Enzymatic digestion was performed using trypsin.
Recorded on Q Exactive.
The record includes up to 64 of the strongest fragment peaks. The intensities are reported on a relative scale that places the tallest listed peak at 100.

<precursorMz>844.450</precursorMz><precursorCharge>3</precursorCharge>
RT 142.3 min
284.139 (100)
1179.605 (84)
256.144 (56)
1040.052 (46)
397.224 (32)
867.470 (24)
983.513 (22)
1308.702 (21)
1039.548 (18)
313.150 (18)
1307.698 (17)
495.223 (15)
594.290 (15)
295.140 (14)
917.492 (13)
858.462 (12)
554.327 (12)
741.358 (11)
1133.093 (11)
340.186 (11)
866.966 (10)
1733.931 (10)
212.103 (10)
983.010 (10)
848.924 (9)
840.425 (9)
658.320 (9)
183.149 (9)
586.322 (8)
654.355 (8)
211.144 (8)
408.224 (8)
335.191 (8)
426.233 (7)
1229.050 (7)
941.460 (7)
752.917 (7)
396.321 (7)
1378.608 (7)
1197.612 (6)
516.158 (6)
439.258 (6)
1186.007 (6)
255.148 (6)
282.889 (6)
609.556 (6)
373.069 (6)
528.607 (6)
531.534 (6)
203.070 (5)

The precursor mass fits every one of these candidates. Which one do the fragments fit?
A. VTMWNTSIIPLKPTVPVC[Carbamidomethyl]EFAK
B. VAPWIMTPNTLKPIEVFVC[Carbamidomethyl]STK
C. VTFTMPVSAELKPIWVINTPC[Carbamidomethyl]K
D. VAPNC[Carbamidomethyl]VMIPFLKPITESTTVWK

B
Matched b and y ions by option: 0 for A, 12 for B, 0 for C and 0 for D.

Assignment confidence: 0.99
Ions assigned: y(3) at 335.191, y(4) at 495.223, y(5) at 594.290, y(6) at 741.358, y(7) at 840.425, y(10) at 1179.605, y(11) at 1307.698, y(11)²⁺ at 654.355, y(15)²⁺ at 866.966, y(16)²⁺ at 917.492, y(17)²⁺ at 983.010, y(18)²⁺ at 1039.548, internal TPN-H2O at 295.140, internal TPN at 313.150, internal PIE at 340.186, internal PWI at 397.224, internal PNTL at 426.233, internal PNTLK at 554.327, internal PIEVF at 586.322, y(17)²⁺+i at 983.513, y(11)+i at 1308.702